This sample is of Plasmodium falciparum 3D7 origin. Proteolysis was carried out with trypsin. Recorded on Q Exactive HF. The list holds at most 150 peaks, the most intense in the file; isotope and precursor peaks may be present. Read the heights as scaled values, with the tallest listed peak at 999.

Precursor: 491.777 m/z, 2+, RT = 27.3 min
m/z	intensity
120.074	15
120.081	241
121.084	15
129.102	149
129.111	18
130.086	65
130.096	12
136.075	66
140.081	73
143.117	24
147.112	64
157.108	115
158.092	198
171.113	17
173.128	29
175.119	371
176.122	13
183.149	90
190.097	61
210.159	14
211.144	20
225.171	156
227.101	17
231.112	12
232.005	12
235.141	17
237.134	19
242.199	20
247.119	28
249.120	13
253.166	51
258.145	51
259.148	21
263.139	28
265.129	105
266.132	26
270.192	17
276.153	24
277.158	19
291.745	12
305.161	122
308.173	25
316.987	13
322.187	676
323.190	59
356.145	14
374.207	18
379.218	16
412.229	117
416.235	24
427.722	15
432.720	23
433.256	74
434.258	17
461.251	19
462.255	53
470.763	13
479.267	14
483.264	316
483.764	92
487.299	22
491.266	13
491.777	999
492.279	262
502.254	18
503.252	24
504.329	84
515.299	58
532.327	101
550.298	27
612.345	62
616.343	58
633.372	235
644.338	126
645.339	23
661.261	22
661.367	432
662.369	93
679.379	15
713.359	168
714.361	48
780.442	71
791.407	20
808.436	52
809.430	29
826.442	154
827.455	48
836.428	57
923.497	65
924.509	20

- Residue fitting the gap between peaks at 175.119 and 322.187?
  A difference of 147.068 is observed; it matches phenylalanine (F), residue mass 147.068.

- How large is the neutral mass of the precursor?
  981.539 Da, the result of (m/z minus 1.00728) times 2.

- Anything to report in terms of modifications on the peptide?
  No, none to report.

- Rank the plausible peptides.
  RIYVEFR
Assignment confidence: firm
Other candidates: none

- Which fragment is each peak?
  175.119	y1
322.187	y2
550.298	y4
713.359	y5
826.442	y6
270.192	b2
433.256	b3
532.327	b4
661.367	b5
808.436	b6
157.108	y1-H2O
158.092	y1-NH3
305.161	y2-NH3
253.166	b2-NH3
515.299	b4-NH3
644.338	b5-NH3
791.407	b6-NH3
129.111	a1
242.199	a2
504.329	a4
633.372	a5
780.442	a6
483.264	prec-NH3(2+)
491.777	prec(2+)
263.139	internal-YV
120.081	imm. F
136.075	imm. Y
121.084	imm. F iso1
176.122	y1 iso1
323.190	y2 iso1
434.258	b3 iso1
483.764	prec-NH3(2+) iso1
492.279	prec(2+) iso1
645.339	b5-NH3 iso1
662.369	b5 iso1
714.361	y5 iso1

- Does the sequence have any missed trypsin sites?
  1 (after R1).